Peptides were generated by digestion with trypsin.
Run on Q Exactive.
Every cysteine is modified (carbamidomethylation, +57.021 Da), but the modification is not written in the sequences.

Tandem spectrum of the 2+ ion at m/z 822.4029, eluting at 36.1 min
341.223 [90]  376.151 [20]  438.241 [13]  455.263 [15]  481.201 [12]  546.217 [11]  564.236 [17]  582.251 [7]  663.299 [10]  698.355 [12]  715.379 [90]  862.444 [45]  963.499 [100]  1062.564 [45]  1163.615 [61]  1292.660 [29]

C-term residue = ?
Lysine, i.e. K.

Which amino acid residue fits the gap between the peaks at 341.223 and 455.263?
Gap of 114.040 observed, consistent with residue mass 114.043 for asparagine (N).

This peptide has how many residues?
It has 14 residues.

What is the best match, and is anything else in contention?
{"STYETVTFPYNPPK": "99%"}

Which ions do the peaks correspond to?
341.22 y3, 455.26 y4, 715.38 y6, 862.44 y7, 963.50 y8, 1062.56 y9, 1163.62 y10, 1292.66 y11, 481.20 b4, 582.25 b5, 438.24 y4-NH3, 698.36 y6-NH3, 564.24 b5-H2O, 663.30 b6-H2O

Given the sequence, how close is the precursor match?
Calc. m/z 822.4012, error +2.0 ppm.

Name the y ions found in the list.
y3, y4, y6, y7, y8, y9, y10 and y11.

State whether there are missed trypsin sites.
None.

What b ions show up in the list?
b4 and b5.